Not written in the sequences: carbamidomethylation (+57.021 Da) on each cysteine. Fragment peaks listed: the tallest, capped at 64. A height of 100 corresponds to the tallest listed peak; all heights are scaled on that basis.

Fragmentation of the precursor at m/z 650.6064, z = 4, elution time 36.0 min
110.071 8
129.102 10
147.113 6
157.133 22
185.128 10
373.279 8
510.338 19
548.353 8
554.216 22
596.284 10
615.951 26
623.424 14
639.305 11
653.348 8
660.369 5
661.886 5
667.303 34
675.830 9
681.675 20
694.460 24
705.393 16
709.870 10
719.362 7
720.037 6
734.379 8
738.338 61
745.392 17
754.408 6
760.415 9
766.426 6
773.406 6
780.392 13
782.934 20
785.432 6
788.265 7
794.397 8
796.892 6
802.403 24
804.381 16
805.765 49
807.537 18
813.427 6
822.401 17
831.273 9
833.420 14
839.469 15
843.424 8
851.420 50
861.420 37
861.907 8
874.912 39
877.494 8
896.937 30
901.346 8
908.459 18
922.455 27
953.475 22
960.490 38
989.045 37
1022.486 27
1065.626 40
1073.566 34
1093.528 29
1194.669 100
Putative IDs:
1) ALAETHDIALGNAKEEELALHLIK (prob. 99%)
Modified residues: none; Formula: C115H191N31O37; Precursor mass error: -2.0 ppm; Share of listed intensity explained: 51%; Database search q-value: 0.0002; Source protein: arginine--tRNA ligase (PPAR00522_LOCUS6574, A0A6U0UU46); Position in protein: 497-520; Stretches of unproven order: A1-L2, A3-T5, G11-A13
Peaks accounted for:
imm(H) 110.071
y1-H2O 129.102
y1 147.113
a2 157.133
b2 185.128
y3 373.279
y4 510.338
y5 623.424
y11(2+) 661.886
y6 694.460
y19(3+) 705.393
b7 738.338
y14(2+) 782.934
y22(3+) 805.765
y7 807.537
b8-H2O 833.420
y15(2+) 839.469
b8 851.420
b17(2+) 896.937
b9 922.455
b18(2+) 953.475
y18(2+) 989.045
y9 1065.626
y10 1194.669

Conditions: The sample is from Polytomella sp. SAG 198.80. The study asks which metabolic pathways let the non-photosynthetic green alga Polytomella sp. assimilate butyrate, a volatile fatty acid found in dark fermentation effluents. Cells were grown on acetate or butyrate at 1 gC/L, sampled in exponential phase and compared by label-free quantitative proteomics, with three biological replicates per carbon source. Experimental condition: strain: SAG 198.80; material: cells; medium: HBP medium with butyrate (1 gC/L); time: exponential growth phase. Proteins were digested with trypsin. The measurements were made on Q Exactive HF.